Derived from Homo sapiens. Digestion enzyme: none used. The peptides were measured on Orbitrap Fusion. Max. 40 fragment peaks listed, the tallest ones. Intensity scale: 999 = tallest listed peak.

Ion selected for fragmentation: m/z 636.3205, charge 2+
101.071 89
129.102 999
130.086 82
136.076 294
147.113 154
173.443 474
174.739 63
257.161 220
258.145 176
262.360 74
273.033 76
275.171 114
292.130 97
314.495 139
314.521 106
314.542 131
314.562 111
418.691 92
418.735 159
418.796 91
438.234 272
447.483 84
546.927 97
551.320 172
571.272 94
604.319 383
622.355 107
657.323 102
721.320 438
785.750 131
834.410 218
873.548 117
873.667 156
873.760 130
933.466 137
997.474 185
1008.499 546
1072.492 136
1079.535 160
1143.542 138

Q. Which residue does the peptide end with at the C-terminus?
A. K (lysine).

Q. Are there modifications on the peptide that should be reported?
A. Yes. Modification(s): oxidation on M6.

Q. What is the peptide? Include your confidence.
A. KASSEM(+15.99)ALYQK (prob. 99%)

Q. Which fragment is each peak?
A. [(101.071, "immonium Q"), (129.102, "y1-H2O"), (130.086, "y1-NH3"), (136.076, "immonium Y"), (147.113, "y1"), (257.161, "y2-H2O"), (258.145, "y2-NH3"), (275.171, "y2"), (438.234, "y3"), (551.320, "y4"), (604.319, "precursor-CH4SO++"), (622.355, "y5"), (657.323, "b7-CH4SO"), (721.320, "b7"), (834.410, "b8"), (933.466, "b9-CH4SO"), (997.474, "b9"), (1008.499, "y9-CH4SO"), (1072.492, "y9"), (1079.535, "y10-CH4SO"), (1143.542, "y10")]

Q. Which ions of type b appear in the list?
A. b7, b8 and b9.

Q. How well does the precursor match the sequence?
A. The mass error is +2.9 ppm, as the calculated m/z is 636.3186.

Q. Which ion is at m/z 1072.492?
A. m/z 1072.492, ion y9, the last 9 residues (SSEMALYQK), charge 1+.

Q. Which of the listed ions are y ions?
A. y1, y2, y3, y4, y5, y9 and y10.